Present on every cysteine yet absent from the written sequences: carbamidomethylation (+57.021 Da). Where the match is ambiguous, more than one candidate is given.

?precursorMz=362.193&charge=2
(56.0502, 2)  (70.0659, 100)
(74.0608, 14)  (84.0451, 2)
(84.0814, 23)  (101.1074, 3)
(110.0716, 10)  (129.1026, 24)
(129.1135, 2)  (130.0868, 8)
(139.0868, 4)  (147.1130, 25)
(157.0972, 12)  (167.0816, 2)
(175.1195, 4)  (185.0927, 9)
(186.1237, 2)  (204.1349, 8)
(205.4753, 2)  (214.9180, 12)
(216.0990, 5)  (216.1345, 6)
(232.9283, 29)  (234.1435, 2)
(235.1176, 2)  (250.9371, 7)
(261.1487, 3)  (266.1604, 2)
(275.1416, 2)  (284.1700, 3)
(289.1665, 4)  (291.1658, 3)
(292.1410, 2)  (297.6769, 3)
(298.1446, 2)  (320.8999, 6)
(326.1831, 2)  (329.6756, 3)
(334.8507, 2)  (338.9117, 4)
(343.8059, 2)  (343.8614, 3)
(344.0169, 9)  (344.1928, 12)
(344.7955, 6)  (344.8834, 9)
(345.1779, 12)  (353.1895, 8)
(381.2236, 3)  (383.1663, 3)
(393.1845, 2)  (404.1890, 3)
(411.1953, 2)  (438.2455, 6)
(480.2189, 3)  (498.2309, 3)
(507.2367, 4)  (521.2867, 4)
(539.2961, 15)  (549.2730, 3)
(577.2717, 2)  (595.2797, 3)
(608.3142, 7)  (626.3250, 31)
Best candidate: PSTGPHK (secure, 99%)
Formula: C31H50N10O10; Theoretical neutral mass: 722.3711 Da; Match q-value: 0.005; Stretches of unproven order: none
Peak labels:
- immonium P, 70.0659
- immonium T, 74.0608
- immonium K-NH3, 84.0814
- immonium K, 101.1074
- immonium H, 110.0716
- y1-H2O, 129.1026
- y1-NH3, 130.0868
- y1, 147.1130
- a2, 157.0972
- b2-H2O, 167.0816
- b2, 185.0927
- internal PH, 235.1176
- y5-H2O++, 261.1487
- y2-H2O, 266.1604
- y2, 284.1700
- internal GPH, 292.1410
- parent-H2O++, 353.1895
- y3, 381.2236
- internal TGPH, 393.1845
- y4, 438.2455
- y5-H2O, 521.2867
- y5, 539.2961
- b6, 577.2717
- y6-H2O, 608.3142
- y6, 626.3250

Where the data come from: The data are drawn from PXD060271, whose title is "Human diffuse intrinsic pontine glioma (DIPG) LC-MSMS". Organism: Homo sapiens. Experimental condition: material: cells; extract: anti-Flag immunoprecipitation. The peptides result from digestion with trypsin. Acquisition: HCD on Q Exactive HF.